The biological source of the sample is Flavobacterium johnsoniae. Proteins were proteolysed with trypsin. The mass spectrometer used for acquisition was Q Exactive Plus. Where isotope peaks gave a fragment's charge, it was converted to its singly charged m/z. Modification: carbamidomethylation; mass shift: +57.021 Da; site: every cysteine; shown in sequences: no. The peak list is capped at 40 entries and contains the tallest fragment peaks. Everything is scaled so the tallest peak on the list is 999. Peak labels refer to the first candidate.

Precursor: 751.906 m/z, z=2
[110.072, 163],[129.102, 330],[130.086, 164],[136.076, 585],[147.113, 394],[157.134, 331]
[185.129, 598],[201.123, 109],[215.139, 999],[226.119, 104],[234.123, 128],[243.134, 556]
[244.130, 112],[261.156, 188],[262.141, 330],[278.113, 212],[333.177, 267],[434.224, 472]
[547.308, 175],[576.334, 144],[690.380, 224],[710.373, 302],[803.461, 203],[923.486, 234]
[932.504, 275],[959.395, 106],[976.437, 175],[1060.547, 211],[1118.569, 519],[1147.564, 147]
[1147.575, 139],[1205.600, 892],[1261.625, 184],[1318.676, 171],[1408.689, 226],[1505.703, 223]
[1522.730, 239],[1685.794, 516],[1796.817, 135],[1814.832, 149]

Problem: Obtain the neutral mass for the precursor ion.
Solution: 1501.797 Da [(m/z − 1.00728) × 2].

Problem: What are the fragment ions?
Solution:
| m/z | ion |
|---|---|
| 147.113 | y1 +K |
| 261.156 | y2 +N |
| 576.334 | y5 +TTI |
| 690.380 | y6 +N |
| 803.461 | y7 +L |
| 932.504 | y8 +E |
| 1118.569 | y10 +GE |
| 1205.600 | y11 +S |
| 1318.676 | y12 +L |
| 185.129 | b2 +LA |
| 129.102 | y1-H2O |
| 130.086 | y1-NH3 |
| 244.130 | y2-NH3 |
| 157.134 | a2 |

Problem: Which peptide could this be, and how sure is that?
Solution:
#1 LALSGEELNTTINK: 99%

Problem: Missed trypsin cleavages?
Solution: There are none.

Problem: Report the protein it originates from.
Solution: Outer membrane protein, cobalt-zinc-cadmium efflux system (SAMN05444388_1216, A0A1M5VY65), residues 399 to 412; it is shared, with other genes numbering 1.

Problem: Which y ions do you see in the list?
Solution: y1, y2, y5, y6, y7, y8, y10, y11 and y12.